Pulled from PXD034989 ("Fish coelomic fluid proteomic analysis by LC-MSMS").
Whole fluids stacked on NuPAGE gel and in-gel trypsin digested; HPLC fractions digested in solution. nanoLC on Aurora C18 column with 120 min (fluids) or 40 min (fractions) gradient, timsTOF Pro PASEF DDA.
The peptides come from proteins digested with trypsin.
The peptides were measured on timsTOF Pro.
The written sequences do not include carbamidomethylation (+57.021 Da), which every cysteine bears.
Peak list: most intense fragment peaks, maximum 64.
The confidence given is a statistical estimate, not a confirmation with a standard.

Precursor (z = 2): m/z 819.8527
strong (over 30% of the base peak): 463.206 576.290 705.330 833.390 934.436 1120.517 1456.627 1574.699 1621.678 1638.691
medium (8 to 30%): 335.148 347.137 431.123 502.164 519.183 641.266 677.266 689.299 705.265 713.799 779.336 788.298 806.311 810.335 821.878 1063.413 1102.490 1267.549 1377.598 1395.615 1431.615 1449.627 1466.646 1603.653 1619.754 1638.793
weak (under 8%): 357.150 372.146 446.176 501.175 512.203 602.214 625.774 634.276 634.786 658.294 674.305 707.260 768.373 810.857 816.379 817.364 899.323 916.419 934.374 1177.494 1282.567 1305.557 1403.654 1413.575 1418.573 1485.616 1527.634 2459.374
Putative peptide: GDAQM(ox)WTQEIQCR
Confidence: very strong
Modifications: oxidation on M5
Formula: C66H103N21O24S2
Share of listed intensity explained: 65%
Backbone bonds with an ion: 10 of 12
Order not shown by the fragments: G1-D2, C12-R13
Ion assignments: 335.148 is y2, 347.137 is internal AQM(ox), 372.146 is b4, 446.176 is y3-NH3, 463.206 is y3, 501.175 is b5-H2O, 502.164 is b5-NH3, 519.183 is b5, 576.290 is y4, 634.276 is y9^2, 641.266 is b6-CH4SO, 677.266 is a6, 689.299 is y10-H2O^2, 705.265 is b6, 705.330 is y5, 788.298 is b7-H2O, 806.311 is b7, 833.390 is y6, 916.419 is y7-H2O, 934.374 is b8, 934.436 is y7, 1063.413 is b9, 1120.517 is y8, 1267.549 is y9, 1377.598 is y10-H2O, 1395.615 is y10, 1449.627 is y11-NH3, 1466.646 is y11, 1638.691 is parent